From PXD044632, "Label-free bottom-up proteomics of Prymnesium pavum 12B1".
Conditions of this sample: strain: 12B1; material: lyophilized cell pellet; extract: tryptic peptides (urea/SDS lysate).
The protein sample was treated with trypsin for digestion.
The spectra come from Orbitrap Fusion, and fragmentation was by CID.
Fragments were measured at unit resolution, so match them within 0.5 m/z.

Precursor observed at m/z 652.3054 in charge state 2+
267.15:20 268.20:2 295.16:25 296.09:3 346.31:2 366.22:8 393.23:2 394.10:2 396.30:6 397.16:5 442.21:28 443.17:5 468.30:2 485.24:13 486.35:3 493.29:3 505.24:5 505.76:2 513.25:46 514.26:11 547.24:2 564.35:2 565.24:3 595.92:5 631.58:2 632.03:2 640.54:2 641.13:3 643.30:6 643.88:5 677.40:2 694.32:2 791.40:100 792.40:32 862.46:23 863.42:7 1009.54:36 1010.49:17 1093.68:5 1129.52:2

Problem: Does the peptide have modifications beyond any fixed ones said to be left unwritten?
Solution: None.

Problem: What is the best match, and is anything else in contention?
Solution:
* FFFAPEGDAFR - confident

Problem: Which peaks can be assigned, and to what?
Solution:
267.15 → a(2)
295.16 → b(2)
393.23 → y(3)
396.30 → y(7)^2
442.21 → b(3)
443.17 → b(3) M+1
485.24 → a(4)
505.24 → y(9)^2
513.25 → b(4)
514.26 → b(4) M+1
547.24 → y(5)-H2O
565.24 → y(5)
643.30 → precursor-H2O^2
694.32 → y(6)
791.40 → y(7)
792.40 → y(7) M+1
862.46 → y(8)
863.42 → y(8) M+1
1009.54 → y(9)
1010.49 → y(9) M+1
1129.52 → b(10)

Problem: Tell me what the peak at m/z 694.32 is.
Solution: The m/z 694.32 peak is y(6), meaning the last 6 residues (EGDAFR), charge 1+.